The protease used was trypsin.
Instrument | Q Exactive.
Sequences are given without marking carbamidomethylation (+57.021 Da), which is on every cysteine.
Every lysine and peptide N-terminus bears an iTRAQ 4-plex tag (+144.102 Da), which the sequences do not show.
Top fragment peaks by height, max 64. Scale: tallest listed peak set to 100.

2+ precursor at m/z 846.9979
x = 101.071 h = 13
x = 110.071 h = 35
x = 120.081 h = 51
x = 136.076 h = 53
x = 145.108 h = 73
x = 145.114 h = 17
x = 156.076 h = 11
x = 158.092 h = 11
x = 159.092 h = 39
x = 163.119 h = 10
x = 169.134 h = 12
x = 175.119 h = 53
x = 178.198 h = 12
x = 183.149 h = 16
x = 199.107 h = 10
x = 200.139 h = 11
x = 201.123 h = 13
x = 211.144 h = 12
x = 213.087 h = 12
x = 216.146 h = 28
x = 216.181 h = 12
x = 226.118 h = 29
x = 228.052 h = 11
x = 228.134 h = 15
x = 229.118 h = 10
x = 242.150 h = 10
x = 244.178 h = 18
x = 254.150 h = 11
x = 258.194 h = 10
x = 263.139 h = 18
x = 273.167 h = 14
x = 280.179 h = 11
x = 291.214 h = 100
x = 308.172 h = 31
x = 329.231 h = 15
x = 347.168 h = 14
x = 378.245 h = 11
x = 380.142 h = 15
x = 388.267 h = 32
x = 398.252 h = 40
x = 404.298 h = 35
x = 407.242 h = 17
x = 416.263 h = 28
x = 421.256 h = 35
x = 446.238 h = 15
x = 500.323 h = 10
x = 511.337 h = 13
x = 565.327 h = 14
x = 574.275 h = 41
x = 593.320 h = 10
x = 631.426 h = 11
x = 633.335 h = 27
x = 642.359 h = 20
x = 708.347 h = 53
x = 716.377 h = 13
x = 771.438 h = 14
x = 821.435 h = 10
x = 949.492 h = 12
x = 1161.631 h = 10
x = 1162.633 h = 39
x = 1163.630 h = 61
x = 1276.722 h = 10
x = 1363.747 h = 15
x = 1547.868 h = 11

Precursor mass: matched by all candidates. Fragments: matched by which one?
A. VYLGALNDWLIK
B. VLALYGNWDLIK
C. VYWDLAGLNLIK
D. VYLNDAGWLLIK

C, which is VYWDLAGLNLIK. The matched b and y ions number 4 for A, 3 for B, 9 for C and 4 for D.

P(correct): 0.99
Fragment assignments: 291.214 is y1, 404.298 is y2, 631.426 is y4, 244.178 is b1, 407.242 is b2, 593.320 is b3, 708.347 is b4, 821.435 is b5, 949.492 is b7, 216.181 is a1, 565.327 is a3, 242.150 is LAG internal, 136.076 is imm. Y, 159.092 is imm. W, 145.108 is cleaved tag